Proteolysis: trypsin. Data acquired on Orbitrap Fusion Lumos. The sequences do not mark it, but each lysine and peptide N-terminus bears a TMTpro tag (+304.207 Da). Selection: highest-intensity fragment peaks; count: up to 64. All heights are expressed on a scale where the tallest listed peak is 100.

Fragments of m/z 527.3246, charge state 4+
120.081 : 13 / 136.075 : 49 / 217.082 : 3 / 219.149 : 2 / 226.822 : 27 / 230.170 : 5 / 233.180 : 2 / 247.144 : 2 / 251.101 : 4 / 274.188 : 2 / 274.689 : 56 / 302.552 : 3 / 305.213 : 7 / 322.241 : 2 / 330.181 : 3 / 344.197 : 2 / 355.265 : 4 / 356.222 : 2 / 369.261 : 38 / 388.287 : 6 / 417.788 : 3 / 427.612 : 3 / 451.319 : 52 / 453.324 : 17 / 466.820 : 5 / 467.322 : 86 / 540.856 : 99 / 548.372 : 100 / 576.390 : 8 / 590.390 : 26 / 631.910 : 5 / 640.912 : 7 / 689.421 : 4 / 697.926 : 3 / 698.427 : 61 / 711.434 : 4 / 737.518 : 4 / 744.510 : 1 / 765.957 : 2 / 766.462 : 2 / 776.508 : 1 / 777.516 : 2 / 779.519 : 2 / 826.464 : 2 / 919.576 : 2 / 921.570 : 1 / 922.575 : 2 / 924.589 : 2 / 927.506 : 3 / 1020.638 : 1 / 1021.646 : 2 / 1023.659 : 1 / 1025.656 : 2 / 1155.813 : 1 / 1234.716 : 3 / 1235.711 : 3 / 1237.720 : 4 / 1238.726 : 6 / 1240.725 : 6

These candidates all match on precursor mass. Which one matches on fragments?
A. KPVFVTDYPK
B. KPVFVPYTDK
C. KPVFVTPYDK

Candidate A, KPVFVTDYPK. Ion matches (b and y): 15 for A, 8 for B and 10 for C.

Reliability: 0.99
Ion assignments: y2 (548.37); b4++ (540.86); b3++ (467.32); b7++ (698.43); y2++ (274.69); y1 (451.32); imm. Y (136.08); b1++ (369.26); b5++ (590.39); imm. F (120.08); b6++ (640.91); tag ion (305.21); b6-H2O++ (631.91); b1 (737.52); b7-H2O++ (689.42); y3 (711.43); int(TD) (217.08); b2++ (417.79); y5 (927.51); y4 (826.46); int(PVF) (344.20); int(VF-CO) (219.15); y3++ (356.22); int(VF) (247.14)